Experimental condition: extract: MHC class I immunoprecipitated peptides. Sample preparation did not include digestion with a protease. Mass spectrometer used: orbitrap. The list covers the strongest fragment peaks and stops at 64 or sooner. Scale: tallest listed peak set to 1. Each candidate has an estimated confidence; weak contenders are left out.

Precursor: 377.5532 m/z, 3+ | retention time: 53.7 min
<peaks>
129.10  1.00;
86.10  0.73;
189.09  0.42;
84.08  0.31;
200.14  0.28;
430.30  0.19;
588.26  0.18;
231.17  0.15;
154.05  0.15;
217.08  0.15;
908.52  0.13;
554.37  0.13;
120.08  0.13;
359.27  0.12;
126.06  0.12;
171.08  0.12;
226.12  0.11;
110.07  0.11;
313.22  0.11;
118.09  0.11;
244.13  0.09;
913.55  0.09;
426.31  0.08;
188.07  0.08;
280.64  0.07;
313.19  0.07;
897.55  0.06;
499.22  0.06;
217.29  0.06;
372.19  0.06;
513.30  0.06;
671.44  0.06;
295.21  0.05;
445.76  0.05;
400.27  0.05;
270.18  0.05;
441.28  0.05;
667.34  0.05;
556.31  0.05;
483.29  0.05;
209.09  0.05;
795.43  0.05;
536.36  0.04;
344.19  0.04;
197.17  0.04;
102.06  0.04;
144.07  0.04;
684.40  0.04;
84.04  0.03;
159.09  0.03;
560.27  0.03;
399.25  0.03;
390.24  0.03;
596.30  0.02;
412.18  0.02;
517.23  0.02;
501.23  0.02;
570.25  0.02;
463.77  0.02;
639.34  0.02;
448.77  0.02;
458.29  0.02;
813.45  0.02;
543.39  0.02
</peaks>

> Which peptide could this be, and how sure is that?
SEDKGALAKLV
P(correct): 99%
Close rivals: -

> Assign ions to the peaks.
118.09	y_1
231.17	y_2
359.27	y_3
430.30	y_4
543.39	y_5
671.44	y_7
400.27	y_8^2
217.08	b_2
517.23	b_5
588.26	b_6
897.55	y_9-NH3
513.30	y_10-H2O^2
499.22	b_5-H2O
570.25	b_6-H2O
189.09	a_2
560.27	a_6
313.19	GALA internal
313.22	LAK internal
372.19	DKGA internal
426.31	LAKL internal
84.04	E-H2O immonium
84.08	K-NH3 immonium
86.10	L/I immonium
102.06	E immonium